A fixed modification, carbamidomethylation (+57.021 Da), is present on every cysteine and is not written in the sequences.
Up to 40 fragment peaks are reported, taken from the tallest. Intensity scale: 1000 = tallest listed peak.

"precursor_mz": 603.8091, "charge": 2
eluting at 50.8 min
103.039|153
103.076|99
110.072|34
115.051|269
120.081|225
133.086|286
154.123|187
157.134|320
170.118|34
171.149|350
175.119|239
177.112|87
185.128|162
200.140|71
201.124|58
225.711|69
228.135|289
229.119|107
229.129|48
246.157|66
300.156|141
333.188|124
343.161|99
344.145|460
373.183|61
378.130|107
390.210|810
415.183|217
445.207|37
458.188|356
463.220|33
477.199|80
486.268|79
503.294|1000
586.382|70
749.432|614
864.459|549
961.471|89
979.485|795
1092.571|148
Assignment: [Carbamyl]-ALDDFVLGSAR - good
PTMs: carbamylation on the N-terminus | Precursor mass error: -0.3 ppm | Cleavages seen: 9 of 10 | Protein: PRA1 family protein 2 (Praf2, Q9JIG8) | Residues: 11-21 | Protein's organism: Mus musculus | Neutral mass: 1205.604 Da
Annotation: 175.119 y1, 246.157 y2, 333.188 y3, 390.210 y4, 503.294 y5, 749.432 y7, 864.459 y8, 979.485 y9, 1092.571 y10, 115.051 b1, 228.135 b2, 343.161 b3, 458.188 b4, 961.471 b9, 229.129 y2-NH3, 373.183 y4-NH3, 486.268 y5-NH3, 200.140 a2, 201.124 internal LD-CO, 229.119 internal LD, 344.145 internal LDD, 378.130 internal DDF, 477.199 internal DDFV, 120.081 immonium F

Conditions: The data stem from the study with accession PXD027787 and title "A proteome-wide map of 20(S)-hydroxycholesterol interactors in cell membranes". Source species: Mus musculus. Biotinylated probe pulldowns from NIH3T3 cell lysates; on-bead reduction, alkylation and trypsin digestion; C18 stage-tip desalting; TMT6/TMT10 labelling or label-free; Orbitrap Eclipse with real-time search and Q Exactive HF. Sample conditions: strain: NIH3T3; material: cell lysate; extract: biotinylated 20(S)-hydroxycholesterol probe pulldown. The digest was prepared with trypsin. MS2 fragmentation method: HCD.